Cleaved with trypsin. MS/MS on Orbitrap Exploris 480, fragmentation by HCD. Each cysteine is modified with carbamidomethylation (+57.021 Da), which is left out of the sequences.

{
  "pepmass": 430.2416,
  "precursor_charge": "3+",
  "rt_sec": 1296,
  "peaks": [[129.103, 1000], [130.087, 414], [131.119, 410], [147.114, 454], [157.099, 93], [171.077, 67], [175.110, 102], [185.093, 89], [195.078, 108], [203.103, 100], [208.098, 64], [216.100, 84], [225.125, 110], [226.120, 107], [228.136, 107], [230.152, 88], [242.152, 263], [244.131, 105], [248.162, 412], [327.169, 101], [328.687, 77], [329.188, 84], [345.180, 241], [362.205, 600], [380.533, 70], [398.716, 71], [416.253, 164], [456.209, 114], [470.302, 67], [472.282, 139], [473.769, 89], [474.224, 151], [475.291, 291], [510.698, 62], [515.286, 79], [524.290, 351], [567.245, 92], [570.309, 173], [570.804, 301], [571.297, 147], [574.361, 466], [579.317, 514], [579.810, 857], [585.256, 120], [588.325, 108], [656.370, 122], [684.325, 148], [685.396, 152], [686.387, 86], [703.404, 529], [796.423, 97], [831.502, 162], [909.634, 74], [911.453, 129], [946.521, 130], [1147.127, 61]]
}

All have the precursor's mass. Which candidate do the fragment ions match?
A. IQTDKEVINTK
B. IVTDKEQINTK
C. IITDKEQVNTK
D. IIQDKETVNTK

A, peptide IQTDKEVINTK.

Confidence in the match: 0.99
Ions assigned: 129.103 = y1-H2O, 579.810 = y10-NH3 2+, 362.205 = y3, 703.404 = y6, 579.317 = y10-H2O 2+, 574.361 = y5, 147.114 = y1, 130.087 = y1-NH3, 248.162 = y2, 524.290 = y9 2+, 475.291 = y4, 242.152 = b2, 345.180 = y3-NH3, 416.253 = y7 2+, 831.502 = y7, 685.396 = y6-H2O, 474.224 = internal TDKE, 946.521 = y8, 225.125 = b2-NH3, 588.325 = y10 2+, 228.136 = internal IN, 244.131 = internal DK, 796.423 = b7-H2O, 473.769 = y8 2+, 230.152 = y2-H2O, 216.100 = internal NT, 515.286 = y9-H2O 2+, 398.716 = b7-H2O 2+, 470.302 = internal KEVI